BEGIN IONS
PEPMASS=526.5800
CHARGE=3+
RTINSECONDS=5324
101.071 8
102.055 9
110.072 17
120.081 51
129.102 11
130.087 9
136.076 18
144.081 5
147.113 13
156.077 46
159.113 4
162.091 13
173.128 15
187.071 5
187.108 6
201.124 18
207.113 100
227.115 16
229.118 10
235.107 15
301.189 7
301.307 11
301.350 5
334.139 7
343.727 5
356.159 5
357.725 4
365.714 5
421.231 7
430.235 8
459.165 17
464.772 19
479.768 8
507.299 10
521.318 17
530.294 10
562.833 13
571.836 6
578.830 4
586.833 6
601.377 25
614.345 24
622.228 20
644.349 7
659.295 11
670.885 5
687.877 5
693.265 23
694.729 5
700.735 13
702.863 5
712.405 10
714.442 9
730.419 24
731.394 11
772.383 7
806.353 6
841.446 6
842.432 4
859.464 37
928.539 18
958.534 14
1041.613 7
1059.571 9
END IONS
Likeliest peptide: VSQAASDLLAYCEAH
P(correct): 99%
Other contenders: none found
PTMs: none | Calculated monoisotopic mass: 1576.7192 Da | Share of listed intensity explained: 25% | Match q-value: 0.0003 | Protein match: Guanine nucleotide-binding protein G(I)/G(S)/G(O) subunit gamma-4 (Gng4, P50153) | Measured neutral mass: 1576.718 Da | Termini: one end was not made by the enzyme | Order taken from the database: V1-S2, Q3-D7
Assigned peaks: 156.077 (y1), 227.115 (y2), 356.159 (y3), 459.165 (y4), 622.228 (y5), 693.265 (y6), 806.353 (y7), 187.108 (b2), 659.295 (b7), 772.383 (b8), 159.113 (a2), 101.071 (immonium Q), 102.055 (immonium E), 110.072 (immonium H), 136.076 (immonium Y)

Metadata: Organism of origin: Mus musculus. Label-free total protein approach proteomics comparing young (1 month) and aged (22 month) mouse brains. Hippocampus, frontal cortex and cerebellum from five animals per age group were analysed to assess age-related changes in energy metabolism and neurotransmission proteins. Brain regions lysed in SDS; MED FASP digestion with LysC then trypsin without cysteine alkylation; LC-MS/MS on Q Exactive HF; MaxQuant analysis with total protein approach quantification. Recorded for this sample: strain: C57BL/10J; extract: SDS lysate, MED FASP LysC and trypsin digest. Proteins were cut into peptides with trypsin. Fragmentation: HCD; instrument: Q Exactive HF.